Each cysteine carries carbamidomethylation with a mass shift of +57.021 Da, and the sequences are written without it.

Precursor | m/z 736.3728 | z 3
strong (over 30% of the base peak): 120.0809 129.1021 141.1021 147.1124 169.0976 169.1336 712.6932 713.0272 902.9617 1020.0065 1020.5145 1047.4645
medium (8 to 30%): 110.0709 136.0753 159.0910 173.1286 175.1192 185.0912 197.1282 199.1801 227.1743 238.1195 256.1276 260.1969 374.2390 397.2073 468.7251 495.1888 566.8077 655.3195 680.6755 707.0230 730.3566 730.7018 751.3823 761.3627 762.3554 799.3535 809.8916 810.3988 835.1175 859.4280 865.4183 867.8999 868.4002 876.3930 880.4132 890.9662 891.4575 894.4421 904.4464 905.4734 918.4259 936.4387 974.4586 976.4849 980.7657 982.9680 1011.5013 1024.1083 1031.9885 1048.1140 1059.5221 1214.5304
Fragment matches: 147.11 is y(1), 260.20 is y(2), 374.24 is y(3), 936.44 is y(8), 468.73 is y(8)^2+, 859.43 is y(16)^2+, 902.96 is y(17)^2+, 976.48 is y(18)^2+, 1020.01 is y(19)^2+, 712.69 is y(20)^3+, 169.10 is b(2), 256.13 is b(3), 129.10 is y(1)-H2O, 918.43 is y(8)-H2O, 894.44 is y(17)-NH3^2+, 1011.50 is y(19)-NH3^2+, 1059.52 is y(20)-H2O^2+, 238.12 is b(3)-H2O, 141.10 is a(2), 730.36 is prec-H2O^3+, 730.70 is prec-NH3^3+, 120.08 is imm(F), 713.03 is y(20)^3+ isotope, 1020.51 is y(19)^2+ isotope
Candidate sequences:
1. APSFSVSAPQVSIPDVNVNLK with a calcium ion in place of two protons (+37.947 Da); the site is not settled: 40%
2. anything else: 60%
Measured neutral mass: 2206.097 Da

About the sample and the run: The material is from Mus musculus. Sample details: material: primary myoblasts; genotype: floxed control (Tnf flox); time: 2 days differentiation; extract: nuclear protein fraction. The digestion used trypsin. Mass spectrometer Orbitrap Exploris 480, fragmentation HCD.